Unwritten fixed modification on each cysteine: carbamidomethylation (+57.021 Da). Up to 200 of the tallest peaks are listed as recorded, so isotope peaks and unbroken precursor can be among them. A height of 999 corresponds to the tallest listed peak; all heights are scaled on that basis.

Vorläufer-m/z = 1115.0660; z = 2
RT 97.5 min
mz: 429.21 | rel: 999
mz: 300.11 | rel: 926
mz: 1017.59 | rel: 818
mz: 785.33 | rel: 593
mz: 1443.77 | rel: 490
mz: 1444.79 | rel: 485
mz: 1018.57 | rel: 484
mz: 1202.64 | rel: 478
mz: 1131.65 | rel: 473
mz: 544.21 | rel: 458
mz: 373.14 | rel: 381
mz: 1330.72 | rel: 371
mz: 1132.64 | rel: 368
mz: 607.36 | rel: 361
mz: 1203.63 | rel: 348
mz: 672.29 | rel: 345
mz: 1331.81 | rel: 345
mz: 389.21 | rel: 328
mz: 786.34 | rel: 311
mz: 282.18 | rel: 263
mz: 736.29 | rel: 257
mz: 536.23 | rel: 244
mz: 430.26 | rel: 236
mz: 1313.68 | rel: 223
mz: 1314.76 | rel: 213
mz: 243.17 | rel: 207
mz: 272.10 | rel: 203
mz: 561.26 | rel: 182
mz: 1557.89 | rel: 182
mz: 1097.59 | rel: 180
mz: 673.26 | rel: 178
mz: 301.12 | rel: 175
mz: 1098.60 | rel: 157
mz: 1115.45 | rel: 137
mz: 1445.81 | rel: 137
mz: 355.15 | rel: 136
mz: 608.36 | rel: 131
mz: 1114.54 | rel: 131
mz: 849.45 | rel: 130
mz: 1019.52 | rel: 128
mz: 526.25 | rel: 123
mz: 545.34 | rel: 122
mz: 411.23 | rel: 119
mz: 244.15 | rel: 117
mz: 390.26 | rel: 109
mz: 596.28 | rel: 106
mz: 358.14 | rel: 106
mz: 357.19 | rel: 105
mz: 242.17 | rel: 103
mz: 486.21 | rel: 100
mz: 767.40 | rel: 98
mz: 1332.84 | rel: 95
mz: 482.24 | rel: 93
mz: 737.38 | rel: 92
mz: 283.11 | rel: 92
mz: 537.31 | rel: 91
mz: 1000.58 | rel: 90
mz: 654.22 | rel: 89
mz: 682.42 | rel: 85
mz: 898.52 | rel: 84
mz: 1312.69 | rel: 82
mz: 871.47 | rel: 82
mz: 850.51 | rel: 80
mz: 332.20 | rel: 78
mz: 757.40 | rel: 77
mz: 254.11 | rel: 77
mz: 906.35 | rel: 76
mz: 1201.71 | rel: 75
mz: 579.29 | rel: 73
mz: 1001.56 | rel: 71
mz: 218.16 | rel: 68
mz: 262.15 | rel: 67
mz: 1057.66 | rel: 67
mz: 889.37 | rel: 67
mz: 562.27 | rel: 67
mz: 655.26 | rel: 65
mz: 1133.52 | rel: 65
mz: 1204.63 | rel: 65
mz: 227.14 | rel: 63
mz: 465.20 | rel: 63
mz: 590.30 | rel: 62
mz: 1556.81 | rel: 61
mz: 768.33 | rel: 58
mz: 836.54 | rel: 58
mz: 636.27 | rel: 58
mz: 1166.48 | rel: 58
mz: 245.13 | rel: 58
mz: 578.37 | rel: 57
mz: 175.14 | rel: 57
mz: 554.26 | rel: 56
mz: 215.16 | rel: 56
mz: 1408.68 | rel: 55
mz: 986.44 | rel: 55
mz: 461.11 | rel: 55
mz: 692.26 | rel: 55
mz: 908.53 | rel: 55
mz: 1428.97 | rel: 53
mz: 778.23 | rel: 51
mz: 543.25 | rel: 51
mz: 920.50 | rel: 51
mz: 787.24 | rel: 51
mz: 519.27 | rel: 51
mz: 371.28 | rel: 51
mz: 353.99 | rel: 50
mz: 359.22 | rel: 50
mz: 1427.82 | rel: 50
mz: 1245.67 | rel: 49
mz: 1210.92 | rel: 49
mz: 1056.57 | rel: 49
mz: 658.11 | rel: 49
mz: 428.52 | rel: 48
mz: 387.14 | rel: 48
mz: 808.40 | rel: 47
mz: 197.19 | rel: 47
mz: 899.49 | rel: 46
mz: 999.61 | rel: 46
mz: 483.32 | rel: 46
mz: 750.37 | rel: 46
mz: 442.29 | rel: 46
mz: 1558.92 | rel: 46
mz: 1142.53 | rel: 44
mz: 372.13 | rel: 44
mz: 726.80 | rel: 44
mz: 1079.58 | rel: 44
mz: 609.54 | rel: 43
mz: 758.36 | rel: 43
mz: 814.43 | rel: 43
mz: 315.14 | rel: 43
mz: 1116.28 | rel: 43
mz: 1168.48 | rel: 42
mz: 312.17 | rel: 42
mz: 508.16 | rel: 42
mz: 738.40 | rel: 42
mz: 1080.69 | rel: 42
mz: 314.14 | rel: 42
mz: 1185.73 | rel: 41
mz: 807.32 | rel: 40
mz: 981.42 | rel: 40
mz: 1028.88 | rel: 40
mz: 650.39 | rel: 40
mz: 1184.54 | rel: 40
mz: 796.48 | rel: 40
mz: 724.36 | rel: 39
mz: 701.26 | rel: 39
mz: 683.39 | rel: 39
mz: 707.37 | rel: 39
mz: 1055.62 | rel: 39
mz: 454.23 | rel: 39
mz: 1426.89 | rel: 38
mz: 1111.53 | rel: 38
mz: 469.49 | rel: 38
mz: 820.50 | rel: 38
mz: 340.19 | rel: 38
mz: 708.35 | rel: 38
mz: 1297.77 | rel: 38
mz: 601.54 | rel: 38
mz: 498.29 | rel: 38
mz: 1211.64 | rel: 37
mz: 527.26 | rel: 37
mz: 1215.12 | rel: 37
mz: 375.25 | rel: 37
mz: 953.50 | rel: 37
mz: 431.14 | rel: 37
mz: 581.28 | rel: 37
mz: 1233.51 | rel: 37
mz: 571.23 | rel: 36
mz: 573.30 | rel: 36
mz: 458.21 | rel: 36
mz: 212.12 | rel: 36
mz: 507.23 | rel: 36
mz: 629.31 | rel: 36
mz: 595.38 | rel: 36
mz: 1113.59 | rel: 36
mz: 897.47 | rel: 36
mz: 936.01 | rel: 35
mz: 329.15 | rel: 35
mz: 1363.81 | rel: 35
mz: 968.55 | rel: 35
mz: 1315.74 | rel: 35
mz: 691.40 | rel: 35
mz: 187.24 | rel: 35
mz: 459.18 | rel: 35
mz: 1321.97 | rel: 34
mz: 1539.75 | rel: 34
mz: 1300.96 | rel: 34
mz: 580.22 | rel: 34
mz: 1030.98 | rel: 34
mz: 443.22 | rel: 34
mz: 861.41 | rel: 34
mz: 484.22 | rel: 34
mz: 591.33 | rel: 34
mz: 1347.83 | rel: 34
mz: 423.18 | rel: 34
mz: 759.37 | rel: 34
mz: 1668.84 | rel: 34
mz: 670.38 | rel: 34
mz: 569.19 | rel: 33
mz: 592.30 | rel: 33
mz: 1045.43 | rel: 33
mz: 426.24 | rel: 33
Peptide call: [+27.9949]-GTLEDQIISANPLLEAFGNAK
Probability correct: 0.85
PTMs: formylation on the N-terminus | Calculated mass: 2228.1325 Da | Intensity explained: 41% | Backbone bonds with an ion: 14 of 20 | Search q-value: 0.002 | Measured neutral mass: 2228.117 Da | Residues the ladder does not order: G1-L3, S9-A10, N11-L13, A20-K21
Ions assigned:
218.16,y2
272.10,a3
282.18,b3-H2O
300.11,b3
314.14,y3-H2O
315.14,y3-NH3
332.20,y3
389.21,y4
390.26,y4 13C
411.23,b4-H2O
429.21,b4
430.26,b4 13C
519.27,y5-NH3
526.25,b5-H2O
527.26,b5-H2O 13C
536.23,y5
537.31,y5 13C
544.21,b5
545.34,b5 13C
590.30,y6-NH3
607.36,y6
608.36,y6 13C
654.22,b6-H2O
672.29,b6
673.26,b6 13C
736.29,y7
737.38,y7 13C
757.40,a7
767.40,b7-H2O
785.33,b7
786.34,b7 13C
849.45,y8
850.51,y8 13C
898.52,b8
899.49,b8 13C
968.55,b9-NH3
1056.57,b10
1313.68,y13-H2O
1314.76,y13-H2O 13C
1444.79,y14
1445.81,y14 13C
1557.89,y15
1558.92,y15 13C

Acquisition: Organism of origin: Homo sapiens. Label-free proteomic profiling of healthy human skeletal muscle biopsies from two groups, to describe molecular differences in muscle under physiological conditions. The proteomes of the two groups were compared as part of a combined morphological, transcriptomic and proteomic study. Conditions of this sample: material: skeletal muscle biopsy; clinical group: healthy (no neuromuscular disorder); extract: whole tissue protein lysate, tryptic digest. Digestion was done with trypsin. Measured on Orbitrap Fusion Lumos (HCD). The fragment scans are low resolution (about ±0.5 m/z).